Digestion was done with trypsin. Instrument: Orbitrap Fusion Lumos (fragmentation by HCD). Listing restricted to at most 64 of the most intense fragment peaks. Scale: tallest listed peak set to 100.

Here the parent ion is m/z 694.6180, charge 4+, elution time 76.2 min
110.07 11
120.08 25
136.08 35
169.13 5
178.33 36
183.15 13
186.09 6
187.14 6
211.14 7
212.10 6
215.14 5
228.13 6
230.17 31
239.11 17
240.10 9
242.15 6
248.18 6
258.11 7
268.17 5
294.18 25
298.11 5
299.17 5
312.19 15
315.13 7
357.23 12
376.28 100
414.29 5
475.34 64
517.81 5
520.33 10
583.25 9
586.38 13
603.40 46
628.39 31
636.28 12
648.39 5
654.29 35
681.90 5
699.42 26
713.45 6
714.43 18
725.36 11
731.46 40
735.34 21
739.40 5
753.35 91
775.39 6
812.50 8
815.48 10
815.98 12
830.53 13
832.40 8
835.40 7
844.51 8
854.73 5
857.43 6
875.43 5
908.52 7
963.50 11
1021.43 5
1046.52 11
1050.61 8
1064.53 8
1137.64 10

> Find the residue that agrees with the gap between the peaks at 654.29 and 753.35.
With a residue mass of 99.07, valine (V) matches the gap of 99.06.

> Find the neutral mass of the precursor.
Using (m/z − 1.00728) × 4, the mass is 2774.443 Da.

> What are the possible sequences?
THTQDAVPLTLGQEFSGYVQQVK[TMT6plex] 99%

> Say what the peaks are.
immonium H 110.07 | immonium F 120.08 | immonium Y 136.08 | PL-CO internal 183.15 | GQ internal 186.09 | LT-CO internal 187.14 | PL internal 211.14 | LT internal 215.14 | VQ internal 228.13 | whole tag 230.17 | b2 239.11 | QE-H2O internal 240.10 | QE internal 258.11 | AVP internal 268.17 | PLT-H2O internal 294.18 | PLT internal 312.19 | QDA internal 315.13 | y1 376.28 | y2 475.34 | b5 583.25 | y3-NH3 586.38 | y3 603.40 | b6-H2O 636.28 | b6 654.29 | y4-H2O 713.45 | y4-NH3 714.43 | a7 725.36 | y4 731.46 | b7-H2O 735.34 | b7 753.35 | y5 830.53 | b8-H2O 832.40 | b9 963.50 | b10-H2O 1046.52 | y7 1050.61 | b10 1064.53 | y8 1137.64

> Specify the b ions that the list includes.
b2, b5, b6, b7, b9 and b10.

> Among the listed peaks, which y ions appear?
y1, y2, y3, y4, y5, y7 and y8.

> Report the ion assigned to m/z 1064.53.
The m/z 1064.53 peak is b10, meaning the first 10 residues (THTQDAVPLT), charge 1+.